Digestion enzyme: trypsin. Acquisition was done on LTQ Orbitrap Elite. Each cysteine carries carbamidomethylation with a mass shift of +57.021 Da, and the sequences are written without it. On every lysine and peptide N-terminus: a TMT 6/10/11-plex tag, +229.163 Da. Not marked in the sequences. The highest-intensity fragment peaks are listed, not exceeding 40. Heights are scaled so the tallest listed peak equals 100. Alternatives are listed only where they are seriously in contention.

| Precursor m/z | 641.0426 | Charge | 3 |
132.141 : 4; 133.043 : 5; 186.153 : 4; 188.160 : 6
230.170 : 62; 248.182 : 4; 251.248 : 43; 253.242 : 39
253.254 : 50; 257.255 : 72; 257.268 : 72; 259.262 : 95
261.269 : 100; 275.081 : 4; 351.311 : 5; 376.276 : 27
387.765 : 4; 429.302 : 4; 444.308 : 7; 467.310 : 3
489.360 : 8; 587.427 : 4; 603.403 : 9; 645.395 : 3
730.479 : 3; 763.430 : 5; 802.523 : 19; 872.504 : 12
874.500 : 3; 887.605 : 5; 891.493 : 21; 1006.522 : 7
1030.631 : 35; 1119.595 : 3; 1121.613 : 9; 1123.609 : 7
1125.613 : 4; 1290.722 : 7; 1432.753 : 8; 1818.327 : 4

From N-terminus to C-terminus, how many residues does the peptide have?
Its length is 11 residues.

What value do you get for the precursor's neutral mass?
1920.106 Da, where the mass equals 3 times (m/z − 1.00728).

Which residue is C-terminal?
Lysine, K.

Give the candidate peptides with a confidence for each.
{"KTNLN(+0.98)GACNIK": "99%"}

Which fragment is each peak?
cleaved tag: 230.170
b5: 1030.631
y1: 376.276
y6: 891.493
b3: 802.523
y3: 603.403
b9: 1432.753
y2: 489.360
y7: 1006.522
immonium C(cam): 133.043
y4: 763.430
b1: 587.427
y8: 1119.595

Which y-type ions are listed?
y1, y2, y3, y4, y6, y7 and y8.

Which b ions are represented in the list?
b1, b3, b5 and b9.